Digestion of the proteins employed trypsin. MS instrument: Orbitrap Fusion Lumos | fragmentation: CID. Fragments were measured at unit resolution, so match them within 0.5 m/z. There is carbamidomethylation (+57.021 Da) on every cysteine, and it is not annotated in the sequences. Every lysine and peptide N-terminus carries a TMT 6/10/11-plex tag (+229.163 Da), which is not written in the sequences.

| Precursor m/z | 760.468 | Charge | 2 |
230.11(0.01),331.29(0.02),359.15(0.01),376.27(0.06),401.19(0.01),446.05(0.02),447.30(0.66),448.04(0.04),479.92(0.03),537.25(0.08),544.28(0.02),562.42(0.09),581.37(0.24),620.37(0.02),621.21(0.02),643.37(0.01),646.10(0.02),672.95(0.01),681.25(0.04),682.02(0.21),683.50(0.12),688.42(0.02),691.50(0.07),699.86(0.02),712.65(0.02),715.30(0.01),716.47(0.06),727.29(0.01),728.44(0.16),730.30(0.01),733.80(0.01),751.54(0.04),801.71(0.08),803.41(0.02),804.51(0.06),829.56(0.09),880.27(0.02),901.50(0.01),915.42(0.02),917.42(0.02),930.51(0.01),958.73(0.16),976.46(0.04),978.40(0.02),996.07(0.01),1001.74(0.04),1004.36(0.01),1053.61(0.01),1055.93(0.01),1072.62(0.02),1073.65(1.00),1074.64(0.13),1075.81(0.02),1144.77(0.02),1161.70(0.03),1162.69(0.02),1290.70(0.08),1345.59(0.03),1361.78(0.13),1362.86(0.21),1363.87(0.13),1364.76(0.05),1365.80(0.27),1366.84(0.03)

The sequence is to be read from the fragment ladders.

The precursor's neutral mass is 1518.921 Da, given m/z 760.468 and charge 2+.

y series, C-terminal residue first, counted from water plus a proton (19.018):
y1 376.27: +357.25 = K(+229.16)
y2 447.30: +71.03 = A
y3 562.42: +115.12 = D
y4 691.50: +129.08 = E
y5 804.51: +113.01 = L/I
y6 1161.70: +357.19 = K(+229.16)
Whole peptide (MH+) minus the last y ion: 358.23 = E with the terminal +229.16

b ladder, read from the N-terminal end, beginning with a proton (1.007):
b2 716.47: +715.46 = possibly E + K(+229.16), after taking off the terminal +229.16
b3 829.56: +113.09 = L/I
b4 958.73: +129.17 = E
b5 1073.65: +114.92 = D
From the last b ion up to MH+ less water: 428.27 = possibly A + K(+229.16)

The sequence assigned to this spectrum is EKIEDAK, and its computed mass is 1518.923 Da. Note that the steps do not separate L from I.

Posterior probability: 99%
Assignments:
* 331.29 = a1
* 376.27 = y1
* 447.30 = y2
* 479.92 = b4^2
* 537.25 = b5^2
* 562.42 = y3
* 581.37 = y6^2
* 691.50 = y4
* 716.47 = b2
* 751.54 = prec-H2O^2
* 801.71 = a3
* 804.51 = y5
* 829.56 = b3
* 958.73 = b4
* 1073.65 = b5
* 1074.64 = b5 iso1
* 1161.70 = y6
* 1162.69 = y6 iso1